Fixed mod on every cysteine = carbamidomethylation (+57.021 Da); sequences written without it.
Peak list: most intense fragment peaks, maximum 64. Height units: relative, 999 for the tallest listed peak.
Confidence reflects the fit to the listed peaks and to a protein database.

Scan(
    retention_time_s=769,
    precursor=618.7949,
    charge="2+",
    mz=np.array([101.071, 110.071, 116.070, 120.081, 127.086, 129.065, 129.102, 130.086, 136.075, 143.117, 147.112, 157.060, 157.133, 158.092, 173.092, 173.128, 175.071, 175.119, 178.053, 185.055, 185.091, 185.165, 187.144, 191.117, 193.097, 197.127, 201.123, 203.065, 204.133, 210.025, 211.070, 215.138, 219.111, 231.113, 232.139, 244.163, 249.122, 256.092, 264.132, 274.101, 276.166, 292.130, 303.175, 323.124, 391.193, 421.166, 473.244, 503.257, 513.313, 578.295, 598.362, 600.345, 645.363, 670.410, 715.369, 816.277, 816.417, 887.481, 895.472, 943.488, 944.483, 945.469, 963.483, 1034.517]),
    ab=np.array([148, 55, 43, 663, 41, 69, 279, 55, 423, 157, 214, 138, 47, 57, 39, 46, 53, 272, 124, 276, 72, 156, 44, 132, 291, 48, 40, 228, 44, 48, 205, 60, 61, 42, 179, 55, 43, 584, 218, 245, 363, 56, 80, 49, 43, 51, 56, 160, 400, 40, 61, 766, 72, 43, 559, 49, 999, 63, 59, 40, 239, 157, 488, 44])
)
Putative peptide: N[Deamidated]SAFTDSPALGR, probability 98%
Modified residues: deamidation on N1 | Elemental formula: C52H81N15O20 | Calculated monoisotopic mass: 1235.5782 Da | Error: -2.4 ppm | Matched intensity: 59% | Backbone bonds with an ion: 8 of 11 | Protein match: Vacuolin-A (vacA, O15706) | Protein positions: 77-88 | Taxon: Dictyostelium discoideum
Matched peaks:
175.119	y1
232.139	y2
513.313	y5
600.345	y6
715.369	y7
816.417	y8
963.483	y9
1034.517	y10
203.065	b2
274.101	b3
421.166	b4
158.092	y1-NH3
945.469	y9-H2O
473.244	y9-H2O(2+)
185.055	b2-H2O
256.092	b3-H2O
175.071	a2
185.091	internal-SP
191.117	internal-AF-CO
219.111	internal-AF
231.113	internal-FT-H2O
249.122	internal-FT
120.081	imm. F

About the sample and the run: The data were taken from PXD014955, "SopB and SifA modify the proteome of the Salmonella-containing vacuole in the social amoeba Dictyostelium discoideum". The study covers Dictyostelium discoideum and Salmonella enterica subsp. enterica serovar Typhimurium str. 14028S. The study asks how the Salmonella Typhimurium effectors SopB and SifA remodel the Salmonella-containing vacuole in the amoeba Dictyostelium discoideum. Fractions enriched in the vacuoles were isolated from amoebae infected with wild-type, sopB or sifA bacteria and analysed by gel-fractionated shotgun proteomics. The sample: fraction: gel slice 4. Proteolysis: trypsin. For these measurements the instrument was Q Exactive and fragmentation was done by HCD.